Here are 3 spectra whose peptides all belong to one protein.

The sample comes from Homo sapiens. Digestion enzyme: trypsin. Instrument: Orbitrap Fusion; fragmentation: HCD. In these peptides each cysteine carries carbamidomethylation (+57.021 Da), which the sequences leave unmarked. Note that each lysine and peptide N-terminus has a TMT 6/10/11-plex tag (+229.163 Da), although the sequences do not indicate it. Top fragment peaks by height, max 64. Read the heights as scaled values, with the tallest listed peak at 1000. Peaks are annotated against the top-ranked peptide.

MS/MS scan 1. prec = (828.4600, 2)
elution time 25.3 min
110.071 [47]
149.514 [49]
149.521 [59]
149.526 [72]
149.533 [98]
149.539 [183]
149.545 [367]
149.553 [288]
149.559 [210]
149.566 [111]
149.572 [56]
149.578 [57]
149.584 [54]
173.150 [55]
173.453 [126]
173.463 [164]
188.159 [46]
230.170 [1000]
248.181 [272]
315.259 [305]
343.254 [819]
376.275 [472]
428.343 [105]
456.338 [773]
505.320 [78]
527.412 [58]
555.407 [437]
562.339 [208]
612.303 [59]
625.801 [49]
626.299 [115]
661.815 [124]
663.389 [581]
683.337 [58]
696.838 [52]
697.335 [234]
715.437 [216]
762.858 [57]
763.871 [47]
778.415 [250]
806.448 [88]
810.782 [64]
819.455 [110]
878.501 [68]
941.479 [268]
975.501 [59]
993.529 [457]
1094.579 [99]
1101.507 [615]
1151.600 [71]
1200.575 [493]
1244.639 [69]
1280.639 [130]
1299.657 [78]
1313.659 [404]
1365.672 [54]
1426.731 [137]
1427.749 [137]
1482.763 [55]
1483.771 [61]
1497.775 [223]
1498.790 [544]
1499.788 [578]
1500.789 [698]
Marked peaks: [(376.275, "y_1 +K"), (505.320, "y_2 +E"), (562.339, "y_3 +G"), (663.389, "y_4 +T"), (778.415, "y_5 +D"), (941.479, "y_6 +Y"), (1101.507, "y_7 +C"), (1200.575, "y_8 +V"), (1313.659, "y_9 +I"), (343.254, "b_1 +L"), (456.338, "b_2 +I"), (555.407, "b_3 +V"), (715.437, "b_4 +C"), (878.501, "b_5 +Y"), (993.529, "b_6 +D"), (1094.579, "b_7 +T"), (1151.600, "b_8 +G"), (1280.639, "b_9 +E"), (315.259, "a_1"), (428.343, "a_2"), (527.412, "a_3"), (819.455, "prec-H2O++"), (230.170, "intact tag")]
Peptide candidates: {"LIVCYDTGEK": "almost certain, 99%"}

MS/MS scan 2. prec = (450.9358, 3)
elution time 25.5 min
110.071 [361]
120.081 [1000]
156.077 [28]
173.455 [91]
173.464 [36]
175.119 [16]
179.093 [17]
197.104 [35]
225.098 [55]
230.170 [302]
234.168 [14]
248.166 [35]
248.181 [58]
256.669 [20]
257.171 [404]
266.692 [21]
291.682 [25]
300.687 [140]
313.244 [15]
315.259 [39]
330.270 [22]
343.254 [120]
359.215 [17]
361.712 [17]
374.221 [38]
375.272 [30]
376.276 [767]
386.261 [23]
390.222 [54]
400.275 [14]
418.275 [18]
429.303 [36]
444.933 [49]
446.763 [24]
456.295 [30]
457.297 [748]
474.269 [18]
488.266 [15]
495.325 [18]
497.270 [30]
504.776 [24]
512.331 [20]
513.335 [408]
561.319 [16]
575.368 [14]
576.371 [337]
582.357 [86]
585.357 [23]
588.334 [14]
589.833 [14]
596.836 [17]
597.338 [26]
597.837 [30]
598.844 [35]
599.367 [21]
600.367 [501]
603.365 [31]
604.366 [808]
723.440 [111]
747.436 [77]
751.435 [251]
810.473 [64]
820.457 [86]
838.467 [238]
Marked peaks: [(376.276, "y_1 +K"), (513.335, "y_2 +H"), (257.171, "y_2++"), (600.367, "y_3 +S"), (300.687, "y_3++"), (747.436, "y_4 +F"), (374.221, "y_4++"), (504.776, "y_6++ +NF"), (343.254, "b_1 +L"), (457.297, "b_2 +N"), (604.366, "b_3 +F"), (751.435, "b_4 +F"), (838.467, "b_5 +S"), (488.266, "b_6++ +H"), (495.325, "y_2-H2O"), (582.357, "y_3-H2O"), (291.682, "y_3-H2O++"), (820.457, "b_5-H2O"), (315.259, "a_1"), (429.303, "a_2"), (576.371, "a_3"), (723.440, "a_4"), (810.473, "a_5"), (444.933, "prec-H2O+++"), (197.104, "SH-CO internal"), (225.098, "SH internal"), (110.071, "Imm-H"), (120.081, "Imm-F"), (230.170, "intact tag")]
Peptide candidates: {"LNFFSHK": "almost certain, 99%"}

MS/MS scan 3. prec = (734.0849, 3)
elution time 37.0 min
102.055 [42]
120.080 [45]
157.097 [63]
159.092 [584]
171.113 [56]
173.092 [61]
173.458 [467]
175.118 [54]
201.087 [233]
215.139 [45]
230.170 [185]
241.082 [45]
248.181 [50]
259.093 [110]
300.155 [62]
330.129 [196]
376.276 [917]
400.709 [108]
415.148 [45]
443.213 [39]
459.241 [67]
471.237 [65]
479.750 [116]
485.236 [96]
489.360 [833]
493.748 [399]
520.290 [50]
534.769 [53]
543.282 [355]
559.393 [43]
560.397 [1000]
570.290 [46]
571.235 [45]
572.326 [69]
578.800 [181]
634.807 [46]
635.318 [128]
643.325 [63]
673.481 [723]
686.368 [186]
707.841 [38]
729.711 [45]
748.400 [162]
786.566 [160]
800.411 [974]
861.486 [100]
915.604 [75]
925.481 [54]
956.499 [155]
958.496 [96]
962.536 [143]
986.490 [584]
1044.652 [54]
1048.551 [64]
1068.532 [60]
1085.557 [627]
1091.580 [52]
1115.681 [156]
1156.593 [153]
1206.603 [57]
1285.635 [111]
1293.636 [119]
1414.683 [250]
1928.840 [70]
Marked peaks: [(376.276, "y_1 +K"), (489.360, "y_2 +I"), (560.397, "y_3 +A"), (673.481, "y_4 +L"), (786.566, "y_5 +I"), (915.604, "y_6 +E"), (1044.652, "y_7 +E"), (1115.681, "y_8 +A"), (459.241, "b_2 +ND"), (572.326, "b_3 +L"), (686.368, "b_4 +N"), (800.411, "b_5 +N"), (986.490, "b_6 +W"), (1085.557, "b_7 +V"), (1156.593, "b_8 +A"), (1285.635, "b_9 +E"), (1414.683, "b_10 +E"), (1068.532, "b_7-NH3"), (958.496, "a_6"), (171.113, "VA internal"), (173.092, "AE-CO internal"), (201.087, "AE internal"), (241.082, "EE-H2O internal"), (259.093, "EE internal"), (300.155, "VAE internal"), (330.129, "AEE internal"), (443.213, "AEEI internal"), (471.237, "NWVA internal"), (102.055, "Imm-E"), (159.092, "Imm-W"), (230.170, "intact tag")]
Peptide candidates: {"NDLNNWVAEEILAIK": "almost certain, 99%"}

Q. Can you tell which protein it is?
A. Hydrocephalus-inducing protein homolog (HYDIN, Q4G0P3).